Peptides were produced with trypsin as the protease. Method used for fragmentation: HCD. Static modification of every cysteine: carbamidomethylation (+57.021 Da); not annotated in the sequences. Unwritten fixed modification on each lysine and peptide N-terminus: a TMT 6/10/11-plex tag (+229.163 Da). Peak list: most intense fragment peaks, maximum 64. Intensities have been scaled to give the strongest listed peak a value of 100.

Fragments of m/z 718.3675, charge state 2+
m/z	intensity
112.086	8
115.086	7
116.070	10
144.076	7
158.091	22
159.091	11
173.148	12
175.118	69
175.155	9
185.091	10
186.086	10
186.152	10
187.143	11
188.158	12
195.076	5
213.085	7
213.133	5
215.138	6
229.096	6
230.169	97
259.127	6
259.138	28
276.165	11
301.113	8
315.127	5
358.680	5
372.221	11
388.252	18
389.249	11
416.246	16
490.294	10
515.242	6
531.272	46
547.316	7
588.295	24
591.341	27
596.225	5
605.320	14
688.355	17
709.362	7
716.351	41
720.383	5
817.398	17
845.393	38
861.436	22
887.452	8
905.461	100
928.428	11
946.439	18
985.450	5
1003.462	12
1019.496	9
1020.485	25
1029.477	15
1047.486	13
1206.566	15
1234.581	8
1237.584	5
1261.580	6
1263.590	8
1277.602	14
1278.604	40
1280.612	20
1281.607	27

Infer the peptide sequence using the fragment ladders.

Since the precursor at m/z 718.3675 has charge 2+, its neutral mass is 1434.720 Da.

With water plus a proton (19.018) as the starting point, the y ladder from the C-terminus reads:
y1 175.118: +156.100 = R
y2 276.165: +101.047 = T
y3 389.249: +113.084 = L/I
y4 490.294: +101.045 = T
y5 591.341: +101.047 = T
y6 720.383: +129.042 = E
y8 905.461: +185.078 = a gap that could be A + N, or G + Q
y9 1020.485: +115.024 = D
Going from the last y ion to the whole peptide (MH+): 415.24 = W with the terminal +229.16

Reading the b ions from the N-terminus, with a proton (1.007) as the start:
b1 416.246: +415.239 = W with the terminal +229.16
b2 531.272: +115.026 = D
b3 588.295: +57.023 = G
b4 716.351: +128.056 = Q
b5 845.393: +129.042 = E
b6 946.439: +101.046 = T
b7 1047.486: +101.047 = T
Beyond the last b ion, up to the whole peptide (MH+, less water): 370.23 = unidentified residues

The peptide assignment is WDGQETTLTR, for which the calculated mass is 1434.731 Da. The masses do not tell L from I, so that choice is not read from the ladders.

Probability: 99%
Fragment assignments: [(905.461, "y8"), (230.169, "tag ion"), (175.118, "y1"), (531.272, "b2"), (716.351, "b4"), (845.393, "b5"), (259.138, "y2-NH3"), (591.341, "y5"), (1020.485, "y9"), (588.295, "b3"), (158.091, "y1-NH3"), (946.439, "b6"), (388.252, "a1"), (688.355, "a4"), (817.398, "a5"), (416.246, "b1"), (1029.477, "b7-H2O"), (1047.486, "b7"), (1003.462, "y9-NH3"), (159.091, "imm. W"), (928.428, "b6-H2O"), (276.165, "y2"), (187.143, "int(TL-CO)"), (372.221, "y3-NH3"), (389.249, "y3"), (186.086, "int(GQ)"), (490.294, "y4"), (1019.496, "a7"), (301.113, "int(DGQ)"), (887.452, "y8-H2O"), (112.086, "imm. R-NH3"), (709.362, "parent-H2O++"), (215.138, "int(TL)"), (720.383, "y6"), (315.127, "int(GQE)")]